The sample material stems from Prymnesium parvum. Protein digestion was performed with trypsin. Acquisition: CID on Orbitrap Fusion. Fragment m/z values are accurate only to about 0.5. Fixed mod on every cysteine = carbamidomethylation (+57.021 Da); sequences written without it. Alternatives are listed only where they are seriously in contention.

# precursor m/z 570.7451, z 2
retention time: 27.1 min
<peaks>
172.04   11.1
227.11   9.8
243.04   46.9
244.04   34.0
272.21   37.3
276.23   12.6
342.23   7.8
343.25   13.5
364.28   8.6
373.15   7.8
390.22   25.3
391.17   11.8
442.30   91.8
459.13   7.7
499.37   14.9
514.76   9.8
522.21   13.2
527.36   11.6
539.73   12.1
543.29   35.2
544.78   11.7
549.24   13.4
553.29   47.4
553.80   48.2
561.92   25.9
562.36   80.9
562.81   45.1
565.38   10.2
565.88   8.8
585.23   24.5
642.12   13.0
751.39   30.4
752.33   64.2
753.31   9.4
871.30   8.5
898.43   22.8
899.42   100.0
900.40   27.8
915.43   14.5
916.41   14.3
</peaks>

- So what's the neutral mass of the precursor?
  In daltons, 1139.476, from (m/z − 1.00728) × 2.

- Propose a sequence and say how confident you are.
  NGAFSDDASTR (99%)

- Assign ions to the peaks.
  172.04 = b(2) | 243.04 = b(3) | 276.23 = y(2) | 373.15 = b(4)-NH3 | 390.22 = b(4) | 459.13 = b(5)-H2O | 549.24 = y(5) | 561.92 = precursor-H2O^2 | 751.39 = y(7) | 898.43 = y(8)

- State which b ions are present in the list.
  b2, b3 and b4.

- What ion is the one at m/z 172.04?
  At m/z 172.04 the ion is b(2), which denotes the first 2 residues (NG), charge 1+.

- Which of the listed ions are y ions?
  y2, y5, y7 and y8.

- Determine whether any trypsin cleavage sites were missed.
  The peptide contains none.